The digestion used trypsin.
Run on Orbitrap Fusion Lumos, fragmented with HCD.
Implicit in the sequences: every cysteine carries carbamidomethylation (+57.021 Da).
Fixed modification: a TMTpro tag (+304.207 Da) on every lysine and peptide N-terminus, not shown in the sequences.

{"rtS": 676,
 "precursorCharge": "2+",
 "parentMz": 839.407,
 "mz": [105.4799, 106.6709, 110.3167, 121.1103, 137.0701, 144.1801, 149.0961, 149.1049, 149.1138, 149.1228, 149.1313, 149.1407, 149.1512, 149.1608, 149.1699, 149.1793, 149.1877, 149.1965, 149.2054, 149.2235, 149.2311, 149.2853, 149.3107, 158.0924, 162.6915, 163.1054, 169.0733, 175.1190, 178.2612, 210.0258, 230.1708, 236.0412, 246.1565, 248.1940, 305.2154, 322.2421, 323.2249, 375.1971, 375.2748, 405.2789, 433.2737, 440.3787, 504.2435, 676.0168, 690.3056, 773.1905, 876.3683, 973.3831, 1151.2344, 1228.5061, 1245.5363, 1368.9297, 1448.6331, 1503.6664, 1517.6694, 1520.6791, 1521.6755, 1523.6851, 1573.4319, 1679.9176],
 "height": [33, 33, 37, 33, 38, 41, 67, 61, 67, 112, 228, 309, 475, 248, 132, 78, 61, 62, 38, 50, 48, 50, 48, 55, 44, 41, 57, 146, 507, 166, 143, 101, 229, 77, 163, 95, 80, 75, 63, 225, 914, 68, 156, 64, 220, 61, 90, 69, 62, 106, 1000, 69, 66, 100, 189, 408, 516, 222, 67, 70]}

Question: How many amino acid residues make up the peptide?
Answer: Residues: 13.

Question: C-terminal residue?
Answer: R, that is, arginine.

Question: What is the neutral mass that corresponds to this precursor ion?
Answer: (m/z − 1.00728) × 2 = 1676.799 Da.

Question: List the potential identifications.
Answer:
- QPGTNGEGEEEAR	99%

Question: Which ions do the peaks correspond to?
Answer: 175.1190 [y1] | 246.1565 [y2] | 375.1971 [y3] | 504.2435 [y4] | 690.3056 [y6] | 876.3683 [y8] | 1245.5363 [y12] | 433.2737 [b1] | 158.0924 [y1-NH3] | 973.3831 [y9-NH3] | 1228.5061 [y12-NH3] | 405.2789 [a1] | 305.2154 [tag ion]

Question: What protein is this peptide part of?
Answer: Rabankyrin-5 (Ankfy1, Q810B6), residues 756 to 768.

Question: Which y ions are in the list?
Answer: y1, y2, y3, y4, y6, y8 and y12.

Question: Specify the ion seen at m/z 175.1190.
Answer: That peak, m/z 175.1190, is y1: the last residue (R), charge 1+.

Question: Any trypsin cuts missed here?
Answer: Missed sites: 0.